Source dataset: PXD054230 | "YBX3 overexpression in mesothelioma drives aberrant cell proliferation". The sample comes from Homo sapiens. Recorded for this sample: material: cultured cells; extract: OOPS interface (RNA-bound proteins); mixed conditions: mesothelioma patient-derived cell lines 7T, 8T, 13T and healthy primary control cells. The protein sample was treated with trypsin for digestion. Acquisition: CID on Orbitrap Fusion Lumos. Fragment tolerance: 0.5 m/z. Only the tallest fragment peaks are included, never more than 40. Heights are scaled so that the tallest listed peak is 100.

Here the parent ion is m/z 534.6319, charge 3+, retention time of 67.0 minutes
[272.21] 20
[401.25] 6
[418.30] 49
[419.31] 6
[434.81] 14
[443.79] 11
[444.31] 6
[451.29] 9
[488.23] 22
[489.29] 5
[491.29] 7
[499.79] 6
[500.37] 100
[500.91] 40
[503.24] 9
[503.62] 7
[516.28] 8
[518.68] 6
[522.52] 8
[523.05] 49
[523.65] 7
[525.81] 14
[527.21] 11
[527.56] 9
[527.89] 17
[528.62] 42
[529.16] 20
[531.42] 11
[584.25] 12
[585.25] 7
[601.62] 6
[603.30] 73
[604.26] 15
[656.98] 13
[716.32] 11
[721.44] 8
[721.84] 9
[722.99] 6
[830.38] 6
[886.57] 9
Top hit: (tmtpro)-LIPGSNLDSEPR
Posterior probability: 99%
Modifications: a TMTpro tag on the N-terminus; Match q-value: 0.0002; Source protein: Protein GOLM2 (GOLM2, Q6P4E1); Position in protein: 324-335; Precursor neutral mass: 1600.874 Da; Residues the ladder does not order: P3-S5, P11-R12
Ions assigned: y2+ at 272.21 | y3+ at 401.25 | y4+ at 488.23 | y5+ at 603.30 | y6+ at 716.32 | y7+ at 830.38 | b1+ at 418.30 | b2+ at 531.42 | b6+ at 886.57 | b6++ at 443.79 | b7++ at 500.37 | b9++ at 601.62 | b6-H2O++ at 434.81 | b7-H2O++ at 491.29 | b10-H2O++ at 656.98 | p-H2O+++ at 528.62 | b1+ 13C at 419.31 | y4+ 13C at 489.29 | y5+ 13C at 604.26